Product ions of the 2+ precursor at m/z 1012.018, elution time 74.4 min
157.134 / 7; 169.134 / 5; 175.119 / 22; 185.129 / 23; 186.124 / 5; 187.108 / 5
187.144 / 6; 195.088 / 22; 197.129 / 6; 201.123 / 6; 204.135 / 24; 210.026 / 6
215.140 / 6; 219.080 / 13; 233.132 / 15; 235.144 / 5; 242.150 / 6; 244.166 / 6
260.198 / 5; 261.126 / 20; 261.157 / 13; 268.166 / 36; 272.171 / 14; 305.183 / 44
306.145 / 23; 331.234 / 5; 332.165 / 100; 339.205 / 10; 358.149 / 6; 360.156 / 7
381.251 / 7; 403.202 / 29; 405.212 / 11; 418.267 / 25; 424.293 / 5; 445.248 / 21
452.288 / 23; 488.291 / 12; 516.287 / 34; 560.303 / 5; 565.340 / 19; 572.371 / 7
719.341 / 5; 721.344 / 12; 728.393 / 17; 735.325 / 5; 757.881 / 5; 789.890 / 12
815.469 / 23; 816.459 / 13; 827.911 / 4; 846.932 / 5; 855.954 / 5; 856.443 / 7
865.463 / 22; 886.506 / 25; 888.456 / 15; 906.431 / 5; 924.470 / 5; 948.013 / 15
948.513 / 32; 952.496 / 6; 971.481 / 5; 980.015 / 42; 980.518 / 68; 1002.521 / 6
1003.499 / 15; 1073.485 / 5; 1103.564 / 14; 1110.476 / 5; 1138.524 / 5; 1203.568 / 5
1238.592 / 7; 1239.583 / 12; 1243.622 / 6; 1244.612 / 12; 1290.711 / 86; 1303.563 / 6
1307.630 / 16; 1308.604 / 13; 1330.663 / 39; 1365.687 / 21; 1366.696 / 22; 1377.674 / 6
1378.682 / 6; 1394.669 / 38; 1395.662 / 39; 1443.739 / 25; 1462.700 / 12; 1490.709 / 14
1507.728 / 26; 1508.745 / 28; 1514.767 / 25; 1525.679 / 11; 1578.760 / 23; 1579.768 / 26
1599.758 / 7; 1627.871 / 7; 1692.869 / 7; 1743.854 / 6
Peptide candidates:
1. LAM[Oxidation]IAISGM[Oxidation]THHYFLTGK - almost certain, 99%
PTMs: oxidation on M3 and oxidation on M9; Elemental formula: C91H143N23O25S2; Explained intensity: 54%; Measured neutral mass: 2022.021 Da
Peak labels: 157.134 is a2 | 185.129 is b2 | 186.124 is y2-H2O | 187.108 is y2-NH3 | 204.135 is y2 | 268.166 is b3-CH4SO | 305.183 is y3 | 332.165 is b3 | 381.251 is b4-CH4SO | 403.202 is int AM[Oxidation]IA | 418.267 is y4 | 445.248 is b4 | 452.288 is b5-CH4SO | 488.291 is a5 | 516.287 is b5 | 565.340 is y5 | 728.393 is y6 | 789.890 is y14++ | 865.463 is y7 | 980.015 is precursor-CH4SO++ | 980.518 is precursor-CH4SO++ isotope | 1002.521 is y8 | 1003.499 is precursor-NH3++ | 1103.564 is y9 | 1243.622 is y11-CH4SO | 1307.630 is y11 | 1330.663 is y12-CH4SO | 1394.669 is y12 | 1395.662 is y12 isotope | 1443.739 is y13-CH4SO | 1490.709 is y13-NH3 | 1507.728 is y13 | 1578.760 is y14 | 1579.768 is y14 isotope | 1627.871 is y15-CH4SO

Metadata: Digestion protease: trypsin. Instrument | Q Exactive.